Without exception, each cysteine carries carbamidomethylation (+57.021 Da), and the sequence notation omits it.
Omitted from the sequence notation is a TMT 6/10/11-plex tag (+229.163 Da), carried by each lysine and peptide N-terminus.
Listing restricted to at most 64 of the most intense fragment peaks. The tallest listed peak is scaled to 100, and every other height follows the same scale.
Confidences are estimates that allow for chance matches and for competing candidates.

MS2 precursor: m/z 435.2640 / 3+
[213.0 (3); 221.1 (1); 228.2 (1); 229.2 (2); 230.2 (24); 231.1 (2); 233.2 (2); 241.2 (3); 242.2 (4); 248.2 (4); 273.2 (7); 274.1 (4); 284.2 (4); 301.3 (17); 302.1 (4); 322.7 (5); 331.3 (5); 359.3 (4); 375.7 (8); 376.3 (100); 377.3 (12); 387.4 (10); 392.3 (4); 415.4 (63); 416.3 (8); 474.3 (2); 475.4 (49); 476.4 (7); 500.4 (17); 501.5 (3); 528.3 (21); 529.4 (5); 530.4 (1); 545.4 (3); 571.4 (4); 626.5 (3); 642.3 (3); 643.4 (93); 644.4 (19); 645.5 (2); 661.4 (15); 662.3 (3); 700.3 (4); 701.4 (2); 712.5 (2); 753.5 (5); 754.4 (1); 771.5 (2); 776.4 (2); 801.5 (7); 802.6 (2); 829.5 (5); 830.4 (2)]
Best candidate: ANIDWVK
P(correct): 0.99
Modifications: only the fixed ones
Molecular formula: C55[13C]8H100N12[15N]2O15
Calculated monoisotopic mass: 1302.7702 Da
Backbone bonds with an ion: 5 of 6
Protein's organism: Mus musculus
Measured neutral mass: 1302.770 Da
Peak assignments:
y1	376.3
y2	475.4
y3	661.4
y3^2	331.3
b1	301.3
b3	528.3
b4	643.4
b5	829.5
y1-NH3	359.3
a1	273.2
a2	387.4
a3	500.4
b5^2 or b2	415.4
y1 isotope	377.3
y2 isotope	476.4
b3 isotope	529.4
y3 isotope	662.3
b5 isotope	830.4

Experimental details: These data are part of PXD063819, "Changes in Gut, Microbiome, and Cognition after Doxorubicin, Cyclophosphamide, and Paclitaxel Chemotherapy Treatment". The origin of the sample is Mus musculus. Enzyme: trypsin. Analysis was carried out on Orbitrap Eclipse. MS2 resolution: low (0.5 m/z tolerance).